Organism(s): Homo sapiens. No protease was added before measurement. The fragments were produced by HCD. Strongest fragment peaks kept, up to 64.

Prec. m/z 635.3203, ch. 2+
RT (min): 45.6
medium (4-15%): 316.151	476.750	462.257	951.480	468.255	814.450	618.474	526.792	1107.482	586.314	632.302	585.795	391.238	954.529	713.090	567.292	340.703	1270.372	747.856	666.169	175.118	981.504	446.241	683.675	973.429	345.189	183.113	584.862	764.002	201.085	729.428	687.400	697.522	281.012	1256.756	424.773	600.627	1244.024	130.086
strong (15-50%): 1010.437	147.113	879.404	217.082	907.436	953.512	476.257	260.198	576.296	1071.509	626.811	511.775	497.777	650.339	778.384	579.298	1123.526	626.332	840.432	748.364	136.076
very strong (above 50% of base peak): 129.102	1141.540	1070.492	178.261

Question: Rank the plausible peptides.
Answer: KAYEQAGMMLK (prob. 0.99)

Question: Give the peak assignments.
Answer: 147.113 (y1) | 260.198 (y2) | 391.238 (y3) | 579.298 (y5) | 650.339 (y6) | 778.384 (y7) | 907.436 (y8) | 1070.492 (y9) | 1141.540 (y10) | 748.364 (b7) | 879.404 (b8) | 1010.437 (b9) | 1123.526 (b10) | 129.102 (y1-H2O) | 130.086 (y1-NH3) | 183.113 (b2-NH3) | 345.189 (b3-H2O) | 626.811 (p-NH3^2+) | 136.076 (Imm-Y)